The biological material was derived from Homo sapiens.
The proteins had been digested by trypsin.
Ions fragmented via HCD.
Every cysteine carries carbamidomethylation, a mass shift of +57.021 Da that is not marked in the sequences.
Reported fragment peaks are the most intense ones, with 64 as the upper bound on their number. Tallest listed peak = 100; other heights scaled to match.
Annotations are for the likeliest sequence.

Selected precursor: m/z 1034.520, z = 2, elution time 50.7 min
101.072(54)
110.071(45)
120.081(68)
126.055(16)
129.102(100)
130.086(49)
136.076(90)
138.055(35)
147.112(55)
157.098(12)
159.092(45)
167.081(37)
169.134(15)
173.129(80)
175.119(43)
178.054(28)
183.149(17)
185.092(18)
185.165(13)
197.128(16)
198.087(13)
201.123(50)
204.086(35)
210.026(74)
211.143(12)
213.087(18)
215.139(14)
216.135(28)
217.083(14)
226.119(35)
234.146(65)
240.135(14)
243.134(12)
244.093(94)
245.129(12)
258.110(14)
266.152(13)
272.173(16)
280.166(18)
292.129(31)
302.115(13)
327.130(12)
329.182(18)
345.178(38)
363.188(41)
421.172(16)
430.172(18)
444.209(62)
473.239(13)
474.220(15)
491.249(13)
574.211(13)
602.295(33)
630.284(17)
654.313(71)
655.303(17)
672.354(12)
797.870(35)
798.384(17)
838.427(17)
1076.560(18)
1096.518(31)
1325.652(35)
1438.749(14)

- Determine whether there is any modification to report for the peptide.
  No modifications to list.

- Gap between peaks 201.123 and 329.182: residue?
  Delta = 128.059; match: glutamine (Q) (residue mass 128.059).

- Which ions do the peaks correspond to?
  y1-H2O+	129.10
QD internal	244.09
imm(Y)	136.08
a2+	173.13
y5+	654.31
y2+	234.15
b4+	444.21
y1+	147.11
imm(Q)	101.07
b2+	201.12
y1-NH3+	130.09
imm(W)	159.09
y3+	363.19
y3-H2O+	345.18
y11+	1325.65
a5+	602.30
y9+	1096.52
YQ internal	292.13
y2-H2O+	216.14
b3+	329.18
QDW internal	430.17
b5+	630.28
y7+	838.43
YQE internal	421.17
IT-H2O internal	197.13
y4-NH3+	474.22
y12+	1438.75
QE internal	258.11
ES internal	217.08
IT internal	215.14
y4-H2O+	473.24
DW internal	302.12
y4+	491.25

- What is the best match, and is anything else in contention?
  1) SIQDWITKEEAIYQESK - 0.99